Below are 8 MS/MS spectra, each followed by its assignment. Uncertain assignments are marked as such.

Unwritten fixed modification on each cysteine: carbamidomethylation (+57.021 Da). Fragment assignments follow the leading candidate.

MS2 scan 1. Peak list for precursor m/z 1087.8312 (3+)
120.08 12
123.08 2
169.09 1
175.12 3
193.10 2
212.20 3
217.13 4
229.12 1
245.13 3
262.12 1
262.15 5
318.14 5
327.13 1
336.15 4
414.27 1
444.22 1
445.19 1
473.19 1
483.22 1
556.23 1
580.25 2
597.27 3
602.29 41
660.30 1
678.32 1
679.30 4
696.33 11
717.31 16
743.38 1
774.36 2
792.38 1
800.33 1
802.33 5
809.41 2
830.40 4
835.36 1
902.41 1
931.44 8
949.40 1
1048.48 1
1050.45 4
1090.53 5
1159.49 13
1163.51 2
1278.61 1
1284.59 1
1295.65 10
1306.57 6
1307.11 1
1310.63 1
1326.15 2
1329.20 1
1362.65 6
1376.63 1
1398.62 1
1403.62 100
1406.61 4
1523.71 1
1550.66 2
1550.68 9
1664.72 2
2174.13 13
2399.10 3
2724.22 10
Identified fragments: nothing assigned
Top candidate: not identified

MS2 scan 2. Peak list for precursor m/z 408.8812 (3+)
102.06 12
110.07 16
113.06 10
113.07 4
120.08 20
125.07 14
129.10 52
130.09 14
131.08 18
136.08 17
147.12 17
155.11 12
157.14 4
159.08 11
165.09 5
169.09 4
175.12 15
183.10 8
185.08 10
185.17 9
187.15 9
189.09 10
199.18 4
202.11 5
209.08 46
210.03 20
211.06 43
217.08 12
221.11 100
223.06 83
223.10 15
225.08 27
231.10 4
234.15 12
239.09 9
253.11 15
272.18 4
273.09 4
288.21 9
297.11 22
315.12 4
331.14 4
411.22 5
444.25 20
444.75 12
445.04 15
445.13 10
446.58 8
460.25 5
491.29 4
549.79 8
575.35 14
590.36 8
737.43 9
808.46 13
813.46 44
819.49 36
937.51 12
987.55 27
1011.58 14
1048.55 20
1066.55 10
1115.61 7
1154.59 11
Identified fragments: nothing assigned
Top candidate: no reliable match

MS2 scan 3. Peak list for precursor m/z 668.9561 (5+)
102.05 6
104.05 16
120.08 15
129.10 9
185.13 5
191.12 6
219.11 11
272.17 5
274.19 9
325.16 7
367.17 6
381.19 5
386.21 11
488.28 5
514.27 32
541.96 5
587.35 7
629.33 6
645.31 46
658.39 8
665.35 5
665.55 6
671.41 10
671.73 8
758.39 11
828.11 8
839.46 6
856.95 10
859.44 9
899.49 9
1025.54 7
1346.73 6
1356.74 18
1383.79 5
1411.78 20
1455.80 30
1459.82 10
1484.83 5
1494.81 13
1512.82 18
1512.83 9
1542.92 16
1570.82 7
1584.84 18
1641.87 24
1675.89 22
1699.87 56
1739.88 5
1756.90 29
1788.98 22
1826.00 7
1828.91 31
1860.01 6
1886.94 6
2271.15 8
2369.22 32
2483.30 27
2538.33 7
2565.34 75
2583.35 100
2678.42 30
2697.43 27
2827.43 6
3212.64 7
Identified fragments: nothing assigned
Top candidate: no peptide assigned

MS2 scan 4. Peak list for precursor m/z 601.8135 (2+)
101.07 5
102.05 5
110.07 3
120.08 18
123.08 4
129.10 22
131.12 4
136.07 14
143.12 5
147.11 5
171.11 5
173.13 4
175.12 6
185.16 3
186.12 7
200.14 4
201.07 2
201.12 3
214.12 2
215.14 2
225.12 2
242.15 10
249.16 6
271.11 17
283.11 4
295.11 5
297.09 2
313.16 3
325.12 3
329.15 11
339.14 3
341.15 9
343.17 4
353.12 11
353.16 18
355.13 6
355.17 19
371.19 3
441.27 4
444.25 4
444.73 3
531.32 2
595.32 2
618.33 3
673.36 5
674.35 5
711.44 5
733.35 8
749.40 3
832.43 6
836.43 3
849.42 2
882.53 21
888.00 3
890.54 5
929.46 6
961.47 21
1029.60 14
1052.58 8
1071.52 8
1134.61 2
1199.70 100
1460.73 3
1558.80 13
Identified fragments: 101.07 [Q immonium]; 102.05 [E immonium]; 175.12 [y1+]; 225.12 [b2-NH3+]; 242.15 [b2+]; 371.19 [b3+]; 618.33 [y5+]; 832.43 [y7+]; 961.47 [y8+]; 1071.52 [y9-H2O+]
Top candidate: IQEVDAQMLR
Match probability: 0.80

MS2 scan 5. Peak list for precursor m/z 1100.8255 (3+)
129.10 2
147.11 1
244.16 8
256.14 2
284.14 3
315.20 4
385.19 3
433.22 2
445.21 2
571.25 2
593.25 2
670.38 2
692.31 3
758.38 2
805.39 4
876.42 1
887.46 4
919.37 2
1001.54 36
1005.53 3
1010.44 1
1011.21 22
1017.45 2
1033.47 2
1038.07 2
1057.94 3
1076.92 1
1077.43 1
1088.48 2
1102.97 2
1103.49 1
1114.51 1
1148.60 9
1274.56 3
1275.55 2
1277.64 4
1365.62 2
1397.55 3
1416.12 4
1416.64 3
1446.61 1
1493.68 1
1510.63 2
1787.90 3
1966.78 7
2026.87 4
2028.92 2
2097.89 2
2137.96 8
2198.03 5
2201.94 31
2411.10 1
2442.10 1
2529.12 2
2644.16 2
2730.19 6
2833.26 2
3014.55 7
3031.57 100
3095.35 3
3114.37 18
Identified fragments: 129.10 [y1-H2O+]; 147.11 [y1+]; 244.16 [y2+]; 315.20 [y3+]; 385.19 [int PWT]; 571.25 [b5+]; 593.25 [b11-H2O++]; 670.38 [y7+]; 887.46 [y9-NH3+]; 1001.54 [y10+]; 1076.92 [b20++]; 1148.60 [y11+]; 1274.56 [b12+]; 1277.64 [y12+]; 1365.62 [y26++]; 1416.12 [y27++]; 2026.87 [y19+]; 2097.89 [y20+]; 2442.10 [y23+]; 2529.12 [y24+]; 2730.19 [y26+]; 3114.37 [y29+]
Top candidate: DAPWTSNSSEKAPDM[Oxidation]SSSEEFPSFGAQVAPK
Match probability: 0.90

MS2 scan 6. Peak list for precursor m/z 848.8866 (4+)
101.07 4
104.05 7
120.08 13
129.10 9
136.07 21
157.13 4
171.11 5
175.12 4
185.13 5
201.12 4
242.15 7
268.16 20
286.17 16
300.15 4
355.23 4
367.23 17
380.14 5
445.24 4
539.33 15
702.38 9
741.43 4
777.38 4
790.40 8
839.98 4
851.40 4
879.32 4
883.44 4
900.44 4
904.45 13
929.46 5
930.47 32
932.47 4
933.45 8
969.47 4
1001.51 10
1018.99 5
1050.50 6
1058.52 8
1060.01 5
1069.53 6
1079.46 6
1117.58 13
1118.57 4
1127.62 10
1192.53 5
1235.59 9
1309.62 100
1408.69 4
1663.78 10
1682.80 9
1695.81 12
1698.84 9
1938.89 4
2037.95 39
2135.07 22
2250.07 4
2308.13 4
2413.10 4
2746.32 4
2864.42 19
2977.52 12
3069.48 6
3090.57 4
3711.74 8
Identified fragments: 101.07 [Q immonium]; 104.05 [M immonium]; 120.08 [F immonium]; 136.07 [Y immonium]; 175.12 [y1+]; 268.16 [int ALT-H2O]; 286.17 [int ALT]; 380.14 [int TYD]; 777.38 [y14++]; 879.32 [b9+]; 930.47 [y8+]; 933.45 [y17++]; 1001.51 [y9+]; 1235.59 [y11+]; 1663.78 [y15-H2O+]; 2135.07 [y20+]; 2250.07 [y21+]; 2413.10 [y22+]
Top candidate: NGDM[Oxidation]GGM[Oxidation]ALTYDPTAALQNGFYAAPYSIAHSR
Match probability: 0.90

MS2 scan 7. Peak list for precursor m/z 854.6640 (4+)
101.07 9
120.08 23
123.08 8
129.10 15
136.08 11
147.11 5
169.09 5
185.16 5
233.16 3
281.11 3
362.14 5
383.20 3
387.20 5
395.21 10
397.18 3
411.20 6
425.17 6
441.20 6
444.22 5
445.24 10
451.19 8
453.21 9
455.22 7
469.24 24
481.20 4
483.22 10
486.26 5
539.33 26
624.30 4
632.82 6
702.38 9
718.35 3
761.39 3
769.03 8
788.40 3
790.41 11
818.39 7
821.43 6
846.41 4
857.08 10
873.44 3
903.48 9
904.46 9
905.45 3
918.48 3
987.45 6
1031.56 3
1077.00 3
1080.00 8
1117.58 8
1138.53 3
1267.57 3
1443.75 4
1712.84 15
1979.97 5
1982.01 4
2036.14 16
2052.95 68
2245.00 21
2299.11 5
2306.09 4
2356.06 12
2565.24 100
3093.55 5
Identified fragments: 120.08 [F immonium]; 136.08 [Y immonium]; 233.16 [a2+]; 362.14 [int VDM[Oxidation]]; 387.20 [b8-NH3++]; 444.22 [y8-NH3++]; 539.33 [y5+]; 624.30 [b12-NH3++]; 632.82 [b12++]; 702.38 [y6+]; 790.41 [b8+]; 903.48 [b9+]; 904.46 [y8+]; 1117.58 [b11+]; 1138.53 [y10+]; 1267.57 [y11+]; 2052.95 [y18+]
Top candidate: FLKSGDAAIVDM[Oxidation]VPGKPM[Oxidation]CVESFSDYPPLGR
Match probability: 0.90

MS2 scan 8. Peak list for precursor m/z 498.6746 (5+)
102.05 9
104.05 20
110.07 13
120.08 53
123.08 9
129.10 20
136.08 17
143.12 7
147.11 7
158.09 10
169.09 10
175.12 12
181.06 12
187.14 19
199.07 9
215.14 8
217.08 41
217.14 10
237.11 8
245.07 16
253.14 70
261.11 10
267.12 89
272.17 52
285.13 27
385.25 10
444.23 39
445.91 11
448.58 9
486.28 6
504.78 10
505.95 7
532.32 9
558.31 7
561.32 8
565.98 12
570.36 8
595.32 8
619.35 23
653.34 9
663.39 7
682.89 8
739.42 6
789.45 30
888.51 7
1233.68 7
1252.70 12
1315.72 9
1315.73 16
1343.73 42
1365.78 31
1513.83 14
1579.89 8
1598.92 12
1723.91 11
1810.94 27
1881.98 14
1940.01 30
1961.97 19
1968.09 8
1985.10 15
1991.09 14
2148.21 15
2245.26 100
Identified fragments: 102.05 [E immonium]; 110.07 [H immonium]; 120.08 [F immonium]; 158.09 [y1-NH3+]; 175.12 [y1+]; 217.08 [a2+]; 245.07 [b2+]; 272.17 [y2+]; 385.25 [y3+]; 532.32 [y4+]; 619.35 [y5+]; 653.34 [b17+++]; 663.39 [y17+++]; 682.89 [y12++]; 739.42 [y13++]; 789.45 [y7+]; 1940.01 [b17-H2O+]; 2148.21 [y18+]; 2245.26 [y19+]
Top candidate: DEPCLLKRLPNNHIGISFIPR
Match probability: 0.99

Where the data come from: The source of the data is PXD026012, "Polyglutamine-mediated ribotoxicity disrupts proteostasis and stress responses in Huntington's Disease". The study covers Homo sapiens and Mus musculus. Proteolysis: trypsin. Peaks come from MaxQuant's processed lists, in which most multiply charged fragments are given as 1+.